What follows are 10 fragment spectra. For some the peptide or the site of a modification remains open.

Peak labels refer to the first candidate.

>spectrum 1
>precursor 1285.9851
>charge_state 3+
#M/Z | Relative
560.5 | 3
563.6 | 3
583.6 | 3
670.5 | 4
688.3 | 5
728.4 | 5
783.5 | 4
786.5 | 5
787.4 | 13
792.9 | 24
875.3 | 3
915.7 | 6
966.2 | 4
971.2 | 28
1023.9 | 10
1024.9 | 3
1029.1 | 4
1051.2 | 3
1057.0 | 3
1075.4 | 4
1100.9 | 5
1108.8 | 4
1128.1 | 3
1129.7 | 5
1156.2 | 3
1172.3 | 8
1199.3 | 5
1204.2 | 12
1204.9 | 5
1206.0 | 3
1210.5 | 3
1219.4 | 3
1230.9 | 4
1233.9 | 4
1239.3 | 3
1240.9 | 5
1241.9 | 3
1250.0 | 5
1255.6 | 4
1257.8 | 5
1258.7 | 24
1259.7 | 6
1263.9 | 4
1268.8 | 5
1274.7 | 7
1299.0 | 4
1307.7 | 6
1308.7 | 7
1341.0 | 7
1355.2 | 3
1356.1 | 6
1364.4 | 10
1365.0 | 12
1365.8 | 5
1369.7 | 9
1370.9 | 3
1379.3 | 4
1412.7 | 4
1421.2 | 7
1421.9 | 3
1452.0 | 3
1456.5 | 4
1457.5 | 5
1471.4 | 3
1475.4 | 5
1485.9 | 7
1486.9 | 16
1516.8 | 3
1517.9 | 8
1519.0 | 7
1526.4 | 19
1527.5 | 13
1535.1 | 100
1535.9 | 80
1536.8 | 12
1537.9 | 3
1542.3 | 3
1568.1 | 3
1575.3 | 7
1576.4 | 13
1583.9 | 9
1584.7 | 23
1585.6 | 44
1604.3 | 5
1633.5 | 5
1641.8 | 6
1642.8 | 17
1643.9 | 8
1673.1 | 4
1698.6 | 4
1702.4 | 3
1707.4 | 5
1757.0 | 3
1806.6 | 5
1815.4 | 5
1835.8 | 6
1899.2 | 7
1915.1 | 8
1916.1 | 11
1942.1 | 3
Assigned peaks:
- y7, 786.5
- y14, 1583.9
- y14(2+), 792.9
- y17(2+) +LED, 971.2
- y23(2+), 1307.7
- y24(2+) +L, 1364.4
- y28(2+), 1584.7
- y31(2+) +TED, 1757.0
- b6, 688.3
- b7 +V, 787.4
- b17, 1915.1
- y27(3+) or b27(3+), 1023.9
- b32(3+) or y32-18(3+), 1204.2
- y27(2+) or b27(2+), 1535.1
- b17 M+1, 1916.1
Call: VKDTEDVPMILVGNKC(+57.02)DLEDERVVGKEQGQNLAR isolated at M+1
Match confidence: moderate, 80%
Other possibilities: VKDTEDVPMILVGN(+0.98)KC(+57.02)DLEDERVVGKEQGQNLAR, very weak, 15%

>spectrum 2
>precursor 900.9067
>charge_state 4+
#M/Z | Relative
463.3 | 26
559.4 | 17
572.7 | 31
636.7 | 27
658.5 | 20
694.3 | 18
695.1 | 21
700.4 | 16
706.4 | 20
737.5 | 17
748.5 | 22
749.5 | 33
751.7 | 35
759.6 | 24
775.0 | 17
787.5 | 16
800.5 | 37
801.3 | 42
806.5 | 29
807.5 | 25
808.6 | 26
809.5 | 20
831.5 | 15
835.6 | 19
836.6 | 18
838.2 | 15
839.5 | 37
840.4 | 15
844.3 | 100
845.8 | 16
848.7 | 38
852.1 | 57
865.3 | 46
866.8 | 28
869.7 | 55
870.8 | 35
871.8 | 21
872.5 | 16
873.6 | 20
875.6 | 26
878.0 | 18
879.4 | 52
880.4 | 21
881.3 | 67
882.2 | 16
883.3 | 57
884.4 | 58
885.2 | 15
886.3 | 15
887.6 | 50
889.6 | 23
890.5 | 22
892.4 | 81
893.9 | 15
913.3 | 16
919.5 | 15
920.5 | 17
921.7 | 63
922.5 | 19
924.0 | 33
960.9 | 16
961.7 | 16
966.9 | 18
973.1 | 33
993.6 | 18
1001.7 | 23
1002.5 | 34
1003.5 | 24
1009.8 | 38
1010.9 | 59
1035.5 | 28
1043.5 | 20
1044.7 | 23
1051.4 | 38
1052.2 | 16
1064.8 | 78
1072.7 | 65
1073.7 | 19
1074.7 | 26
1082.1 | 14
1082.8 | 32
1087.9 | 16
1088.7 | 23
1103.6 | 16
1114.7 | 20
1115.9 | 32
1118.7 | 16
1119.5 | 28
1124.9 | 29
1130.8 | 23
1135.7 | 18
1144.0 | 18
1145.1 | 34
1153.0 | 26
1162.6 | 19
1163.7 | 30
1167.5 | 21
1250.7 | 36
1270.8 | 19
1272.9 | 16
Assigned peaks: no assignments
Call: unassigned

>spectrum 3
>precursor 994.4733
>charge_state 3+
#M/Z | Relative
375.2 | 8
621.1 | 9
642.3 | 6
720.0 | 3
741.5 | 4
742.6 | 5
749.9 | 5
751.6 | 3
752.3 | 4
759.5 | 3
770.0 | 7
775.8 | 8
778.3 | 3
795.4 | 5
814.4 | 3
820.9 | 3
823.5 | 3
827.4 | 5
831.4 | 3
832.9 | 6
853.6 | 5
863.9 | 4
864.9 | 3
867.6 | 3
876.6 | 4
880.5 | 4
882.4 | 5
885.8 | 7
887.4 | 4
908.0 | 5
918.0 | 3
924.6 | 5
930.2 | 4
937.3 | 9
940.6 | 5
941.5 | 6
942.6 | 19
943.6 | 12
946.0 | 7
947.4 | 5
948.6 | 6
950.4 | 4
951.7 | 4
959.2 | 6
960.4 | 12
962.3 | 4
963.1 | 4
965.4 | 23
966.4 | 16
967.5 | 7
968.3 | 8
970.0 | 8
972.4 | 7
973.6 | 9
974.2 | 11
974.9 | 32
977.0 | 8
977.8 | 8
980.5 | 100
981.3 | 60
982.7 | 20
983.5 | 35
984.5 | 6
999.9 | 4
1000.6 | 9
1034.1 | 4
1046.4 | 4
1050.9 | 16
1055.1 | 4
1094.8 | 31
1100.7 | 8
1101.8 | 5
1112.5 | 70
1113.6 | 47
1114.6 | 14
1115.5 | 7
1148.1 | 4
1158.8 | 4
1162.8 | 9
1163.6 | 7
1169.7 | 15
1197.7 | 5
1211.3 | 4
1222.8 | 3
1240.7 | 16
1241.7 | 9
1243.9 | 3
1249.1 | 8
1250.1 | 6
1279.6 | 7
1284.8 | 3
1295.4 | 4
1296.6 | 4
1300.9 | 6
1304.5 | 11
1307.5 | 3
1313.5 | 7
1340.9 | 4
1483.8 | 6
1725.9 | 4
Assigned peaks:
- y3 +AER, 375.2
- y6 +NFD, 751.6
- y9 +PYT, 1112.5
- y10 +K, 1240.7
- y10(2+), 621.1
- y13 +GSV, 1483.8
- y13(2+), 742.6
- y17(2+), 951.7
- y19(2+) +TP, 1050.9
- y21(2+) +HS, 1162.8
- b9, 982.7
- b19(2+), 983.5
- y10-18, 1222.8
- b19-18(2+), 974.9
- y17-18(2+) or y26(3+), 942.6
- y9 M+1, 1113.6
- y10 M+1, 1241.7
Call: (+42.01)-LSLEGDHSTPPSAYGSVKPYTNFDAER isolated at M+1
Match confidence: moderate, 80%
Other possibilities: (+42.01)-LSLEGDHSTPPSAYGSVKPYTN(+0.98)FDAER, very weak, 20%

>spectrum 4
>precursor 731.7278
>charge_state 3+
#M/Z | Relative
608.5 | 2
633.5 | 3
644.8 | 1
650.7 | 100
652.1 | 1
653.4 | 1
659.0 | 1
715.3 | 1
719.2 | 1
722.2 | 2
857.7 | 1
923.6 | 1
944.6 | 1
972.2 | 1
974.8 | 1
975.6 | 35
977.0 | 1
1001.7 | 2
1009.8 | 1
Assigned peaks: no assignments
Call: not identified

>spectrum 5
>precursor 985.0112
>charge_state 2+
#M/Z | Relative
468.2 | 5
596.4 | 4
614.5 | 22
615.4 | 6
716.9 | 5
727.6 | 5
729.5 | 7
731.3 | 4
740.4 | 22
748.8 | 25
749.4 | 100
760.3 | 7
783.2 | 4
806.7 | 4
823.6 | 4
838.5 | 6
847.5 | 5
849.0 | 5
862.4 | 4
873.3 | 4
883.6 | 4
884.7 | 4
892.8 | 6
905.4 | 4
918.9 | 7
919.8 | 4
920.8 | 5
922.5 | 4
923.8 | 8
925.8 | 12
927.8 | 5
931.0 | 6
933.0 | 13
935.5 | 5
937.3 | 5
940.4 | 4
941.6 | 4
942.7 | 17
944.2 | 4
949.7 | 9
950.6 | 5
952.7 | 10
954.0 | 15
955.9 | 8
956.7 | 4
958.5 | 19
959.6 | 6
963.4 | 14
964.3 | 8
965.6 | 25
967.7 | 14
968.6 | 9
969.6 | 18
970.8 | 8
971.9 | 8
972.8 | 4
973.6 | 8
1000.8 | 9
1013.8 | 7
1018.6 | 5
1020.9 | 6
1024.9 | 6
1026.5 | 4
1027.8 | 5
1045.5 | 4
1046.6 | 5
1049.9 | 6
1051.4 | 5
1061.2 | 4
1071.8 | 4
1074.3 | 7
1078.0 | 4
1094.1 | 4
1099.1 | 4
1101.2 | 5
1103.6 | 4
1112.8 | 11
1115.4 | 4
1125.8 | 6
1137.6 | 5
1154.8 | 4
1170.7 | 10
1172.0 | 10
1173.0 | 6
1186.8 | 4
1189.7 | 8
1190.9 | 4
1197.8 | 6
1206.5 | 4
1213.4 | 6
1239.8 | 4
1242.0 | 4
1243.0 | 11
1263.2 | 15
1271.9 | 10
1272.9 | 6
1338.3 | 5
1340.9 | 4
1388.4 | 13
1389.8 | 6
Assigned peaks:
- y5, 614.5
- y6 +L, 727.6
- y8 +C(+57.02)L, 1000.8
- y10 +GL, 1170.7
- y11 +T, 1271.9
- b9, 969.6
- b8-18, 838.5
- y5 M+1, 615.4
- b9 M+1, 970.8
- y11 M+1, 1272.9
Call: (-17.03)-C(+57.02)ITDPQTGLC(+57.02)LLPLKEK
Match confidence: very strong, 99%
Bond coverage: 5 of 16

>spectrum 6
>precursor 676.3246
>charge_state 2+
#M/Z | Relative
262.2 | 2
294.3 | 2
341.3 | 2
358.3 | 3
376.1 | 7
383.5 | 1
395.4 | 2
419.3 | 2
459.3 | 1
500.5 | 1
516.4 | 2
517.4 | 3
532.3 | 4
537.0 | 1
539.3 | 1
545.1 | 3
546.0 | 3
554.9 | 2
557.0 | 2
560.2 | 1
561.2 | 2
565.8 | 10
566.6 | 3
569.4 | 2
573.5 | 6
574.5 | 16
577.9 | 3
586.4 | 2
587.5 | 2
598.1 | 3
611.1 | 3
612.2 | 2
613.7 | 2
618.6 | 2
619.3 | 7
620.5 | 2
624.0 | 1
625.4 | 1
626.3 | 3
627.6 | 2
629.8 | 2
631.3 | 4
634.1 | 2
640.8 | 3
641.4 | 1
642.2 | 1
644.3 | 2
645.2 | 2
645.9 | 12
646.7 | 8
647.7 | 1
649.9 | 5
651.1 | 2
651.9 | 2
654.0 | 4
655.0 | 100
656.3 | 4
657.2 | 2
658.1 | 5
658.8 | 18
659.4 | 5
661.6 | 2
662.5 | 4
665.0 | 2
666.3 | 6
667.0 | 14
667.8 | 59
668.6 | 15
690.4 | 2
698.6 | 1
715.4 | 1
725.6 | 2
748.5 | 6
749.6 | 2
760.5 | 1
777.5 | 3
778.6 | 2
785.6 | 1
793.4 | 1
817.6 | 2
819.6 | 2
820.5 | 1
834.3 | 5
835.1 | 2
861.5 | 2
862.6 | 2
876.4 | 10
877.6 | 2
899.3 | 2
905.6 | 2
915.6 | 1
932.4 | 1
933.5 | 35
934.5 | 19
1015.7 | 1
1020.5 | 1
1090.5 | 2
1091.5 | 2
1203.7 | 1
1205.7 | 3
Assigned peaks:
- y5, 517.4
- b11, 1205.7
- y6-18, 666.3
- b10-18, 1090.5
- prec-18(2+), 667.8
Call: (+42.01)-APRPFGS(+79.97)VSSPK
Match confidence: strong, 95%
Bond coverage: 2 of 11

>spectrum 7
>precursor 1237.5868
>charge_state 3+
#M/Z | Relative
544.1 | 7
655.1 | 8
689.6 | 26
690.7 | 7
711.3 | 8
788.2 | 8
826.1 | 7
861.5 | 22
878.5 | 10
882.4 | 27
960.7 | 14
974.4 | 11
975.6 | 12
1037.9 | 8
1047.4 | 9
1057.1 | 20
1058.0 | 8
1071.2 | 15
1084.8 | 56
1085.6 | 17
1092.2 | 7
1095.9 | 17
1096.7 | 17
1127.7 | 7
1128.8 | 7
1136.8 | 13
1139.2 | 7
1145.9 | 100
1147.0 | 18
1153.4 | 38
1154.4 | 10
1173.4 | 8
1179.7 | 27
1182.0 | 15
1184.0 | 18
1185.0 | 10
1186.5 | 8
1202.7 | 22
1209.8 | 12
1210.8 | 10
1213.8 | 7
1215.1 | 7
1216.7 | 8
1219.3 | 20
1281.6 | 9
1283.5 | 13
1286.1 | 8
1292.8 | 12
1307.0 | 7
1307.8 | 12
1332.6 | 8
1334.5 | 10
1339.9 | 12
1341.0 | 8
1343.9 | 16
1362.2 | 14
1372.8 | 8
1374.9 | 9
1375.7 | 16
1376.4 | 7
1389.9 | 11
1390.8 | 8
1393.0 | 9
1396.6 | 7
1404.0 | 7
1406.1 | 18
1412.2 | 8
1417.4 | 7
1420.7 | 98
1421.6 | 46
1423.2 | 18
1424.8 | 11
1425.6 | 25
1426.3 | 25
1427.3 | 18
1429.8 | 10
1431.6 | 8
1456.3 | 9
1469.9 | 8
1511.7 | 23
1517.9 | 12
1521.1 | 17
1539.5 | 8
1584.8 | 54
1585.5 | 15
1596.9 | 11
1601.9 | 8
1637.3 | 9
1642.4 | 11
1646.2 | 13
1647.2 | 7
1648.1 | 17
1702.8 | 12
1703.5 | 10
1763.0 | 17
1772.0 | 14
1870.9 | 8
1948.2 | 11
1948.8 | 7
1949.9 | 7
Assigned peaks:
- y6, 689.6
- y8 +GD, 861.5
- y9 +V, 960.7
- y11 +NA, 1145.9
- y12 +F, 1292.8
- y13 +L, 1406.1
- y14 +D, 1521.1
- y18, 1948.2
- y22(2+), 1202.7
- y28(2+), 1584.8
- y29(2+) +D, 1642.4
- b11, 1307.8
- b12 +I, 1420.7
- b12(2+), 711.3
- b13 +P, 1517.9
- b20(2+), 1153.4
- b29(2+), 1596.9
- y6 M+1, 690.7
- y11 M+1, 1147.0
- b12 M+1, 1421.6
Call: ALENDPDC(+57.02)RHVIPMN(+0.98)PNTDDLFNAVGDGIVLC(+57.02)K
Match confidence: moderate, 70%
Other possibilities: ALENDPDC(+57.02)RHVIPMNPN(+0.98)TDDLFNAVGDGIVLC(+57.02)K, very weak, 10%

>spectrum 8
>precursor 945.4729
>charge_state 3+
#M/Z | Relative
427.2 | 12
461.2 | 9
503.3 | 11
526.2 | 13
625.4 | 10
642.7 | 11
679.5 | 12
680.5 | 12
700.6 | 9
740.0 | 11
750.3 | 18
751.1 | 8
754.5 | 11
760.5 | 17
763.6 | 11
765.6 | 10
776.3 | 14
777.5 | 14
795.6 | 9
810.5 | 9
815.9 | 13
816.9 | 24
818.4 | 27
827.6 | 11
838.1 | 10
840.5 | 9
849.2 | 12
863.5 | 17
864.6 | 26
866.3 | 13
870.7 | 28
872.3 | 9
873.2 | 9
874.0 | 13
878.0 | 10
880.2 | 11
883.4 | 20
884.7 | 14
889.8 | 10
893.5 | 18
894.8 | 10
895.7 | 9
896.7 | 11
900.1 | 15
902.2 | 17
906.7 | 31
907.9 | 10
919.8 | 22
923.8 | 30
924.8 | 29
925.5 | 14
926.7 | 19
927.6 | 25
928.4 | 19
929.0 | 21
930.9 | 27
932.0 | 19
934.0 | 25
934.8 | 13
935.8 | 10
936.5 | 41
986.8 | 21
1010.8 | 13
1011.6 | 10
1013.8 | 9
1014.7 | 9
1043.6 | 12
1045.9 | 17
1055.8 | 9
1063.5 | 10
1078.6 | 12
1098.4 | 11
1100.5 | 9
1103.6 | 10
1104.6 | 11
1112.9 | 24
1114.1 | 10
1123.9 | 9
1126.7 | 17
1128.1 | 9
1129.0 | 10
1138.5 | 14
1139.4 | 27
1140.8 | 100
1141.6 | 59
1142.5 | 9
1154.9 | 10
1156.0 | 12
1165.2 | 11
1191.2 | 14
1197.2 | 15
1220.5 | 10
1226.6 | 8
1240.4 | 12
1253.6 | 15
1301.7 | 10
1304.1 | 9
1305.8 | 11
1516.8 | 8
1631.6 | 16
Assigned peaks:
- y7, 750.3
- y8 +L, 863.5
- y11 +GAF, 1138.5
- y12 +D, 1253.6
- y22(2+), 1140.8
- y24(2+) +AK, 1240.4
- b4, 427.2
- b16(2+), 849.2
- b19(2+) +GAF, 986.8
- b21(2+) +LA, 1078.6
- b22(2+) +V, 1128.1
- b13(2+) or y6, 679.5
- y20(2+) or y10-18, 1063.5
- y7 M+1, 751.1
Call: LLEAKGPVTDVAYSHDGAFLAVC(+57.02)DASK
Match confidence: very strong, 99%
Bond coverage: 9 of 26

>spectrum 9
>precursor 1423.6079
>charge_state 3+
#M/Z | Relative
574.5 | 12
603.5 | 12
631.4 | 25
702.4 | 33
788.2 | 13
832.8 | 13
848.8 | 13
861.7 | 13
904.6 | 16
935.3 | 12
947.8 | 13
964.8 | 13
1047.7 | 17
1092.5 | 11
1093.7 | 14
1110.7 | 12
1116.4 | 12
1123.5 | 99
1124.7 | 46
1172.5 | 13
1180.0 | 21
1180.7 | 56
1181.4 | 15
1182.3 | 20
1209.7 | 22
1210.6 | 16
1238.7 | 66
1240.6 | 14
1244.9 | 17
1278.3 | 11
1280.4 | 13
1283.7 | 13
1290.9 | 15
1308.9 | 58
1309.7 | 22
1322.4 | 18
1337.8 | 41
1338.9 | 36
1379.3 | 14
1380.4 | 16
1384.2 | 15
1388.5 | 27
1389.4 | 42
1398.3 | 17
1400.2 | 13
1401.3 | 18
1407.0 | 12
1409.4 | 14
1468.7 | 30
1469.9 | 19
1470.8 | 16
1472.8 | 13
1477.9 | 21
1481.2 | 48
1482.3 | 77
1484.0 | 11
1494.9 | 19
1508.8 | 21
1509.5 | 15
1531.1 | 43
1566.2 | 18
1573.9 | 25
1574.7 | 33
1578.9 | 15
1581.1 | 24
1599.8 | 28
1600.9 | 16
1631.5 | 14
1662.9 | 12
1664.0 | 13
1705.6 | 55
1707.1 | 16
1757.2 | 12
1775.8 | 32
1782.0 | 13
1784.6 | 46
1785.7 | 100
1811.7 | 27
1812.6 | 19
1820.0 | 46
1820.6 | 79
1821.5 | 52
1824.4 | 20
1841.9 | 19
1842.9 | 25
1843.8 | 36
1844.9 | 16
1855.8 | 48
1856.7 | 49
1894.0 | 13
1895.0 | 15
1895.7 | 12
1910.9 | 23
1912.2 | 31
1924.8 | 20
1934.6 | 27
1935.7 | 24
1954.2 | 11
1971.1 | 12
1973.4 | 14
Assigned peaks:
- y10, 1123.5
- y11 +D, 1238.7
- y13 +MV, 1468.7
- y14 +M, 1599.8
- y15 +W, 1785.7
- y16 +G, 1842.9
- y17 +Q, 1971.1
- y19(2+) +PY, 1116.4
- y20(2+) +K, 1180.0
- y21(2+) +E, 1244.9
- y23(2+) +TW, 1388.5
- y25(2+) +GE, 1481.2
- y26(2+) +V, 1531.1
- y29(2+) +SYV, 1705.6
- y32(2+) +AGT, 1820.0
- y33(2+) +A, 1855.8
- b5, 631.4
- b10, 1110.7
- b11 +V, 1209.7
- b14 +VGE, 1494.9
- b16 +TW, 1782.0
- b17 +E, 1910.9
- b24(2+), 1401.3
- b27(2+) +MVD, 1573.9
- b10-18, 1092.5
- y7 or b6, 702.4
- b12 or b34(3+), 1308.9
- y22(2+) or y12, 1337.8
- y31(2+) or b30(2+), 1784.6
- y10 M+1, 1124.7
- b11 M+1, 1210.6
- y13 M+1, 1469.9
- y14 M+1, 1600.9
- y16 M+1, 1843.8
Call: C(+57.02)FDHAAGTSYVVGETWEKPYQGWMMVDC(+57.02)TC(+57.02)LGEGNGR
Match confidence: very strong, 99%
Bond coverage: 17 of 36

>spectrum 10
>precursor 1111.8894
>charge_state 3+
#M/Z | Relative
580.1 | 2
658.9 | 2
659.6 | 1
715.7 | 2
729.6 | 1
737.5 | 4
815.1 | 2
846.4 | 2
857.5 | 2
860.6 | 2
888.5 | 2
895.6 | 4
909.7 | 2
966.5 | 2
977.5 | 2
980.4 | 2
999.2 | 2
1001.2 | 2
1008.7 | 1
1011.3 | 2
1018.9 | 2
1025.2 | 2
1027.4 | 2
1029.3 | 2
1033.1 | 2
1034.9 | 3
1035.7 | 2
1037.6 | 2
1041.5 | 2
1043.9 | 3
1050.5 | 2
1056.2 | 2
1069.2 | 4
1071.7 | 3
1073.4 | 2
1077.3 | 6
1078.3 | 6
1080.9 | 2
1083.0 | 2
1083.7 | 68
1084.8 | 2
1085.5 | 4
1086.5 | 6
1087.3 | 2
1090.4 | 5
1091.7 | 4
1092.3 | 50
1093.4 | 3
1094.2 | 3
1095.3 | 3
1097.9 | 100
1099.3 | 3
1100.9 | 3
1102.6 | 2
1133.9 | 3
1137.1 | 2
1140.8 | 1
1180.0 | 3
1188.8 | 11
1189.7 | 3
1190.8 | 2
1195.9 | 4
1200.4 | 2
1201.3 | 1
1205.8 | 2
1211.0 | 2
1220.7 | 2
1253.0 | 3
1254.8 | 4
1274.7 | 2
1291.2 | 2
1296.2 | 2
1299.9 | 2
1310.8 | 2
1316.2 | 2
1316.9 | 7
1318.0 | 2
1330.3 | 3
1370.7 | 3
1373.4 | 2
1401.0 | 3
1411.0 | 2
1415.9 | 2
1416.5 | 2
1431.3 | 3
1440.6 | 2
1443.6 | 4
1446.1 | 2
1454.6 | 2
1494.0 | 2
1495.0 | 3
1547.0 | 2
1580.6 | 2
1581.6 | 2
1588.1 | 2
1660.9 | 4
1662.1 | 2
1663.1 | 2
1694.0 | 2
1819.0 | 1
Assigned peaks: no assignments
Call: no peptide assigned

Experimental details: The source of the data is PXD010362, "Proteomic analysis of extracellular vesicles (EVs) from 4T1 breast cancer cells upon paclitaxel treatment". Source organism: Mus musculus. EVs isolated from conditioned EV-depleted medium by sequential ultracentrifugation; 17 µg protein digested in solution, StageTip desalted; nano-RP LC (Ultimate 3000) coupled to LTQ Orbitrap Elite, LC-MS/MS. The experiment used LTQ Orbitrap Elite as its mass spectrometer. Fragments were measured at unit resolution, so match them within 0.5 m/z.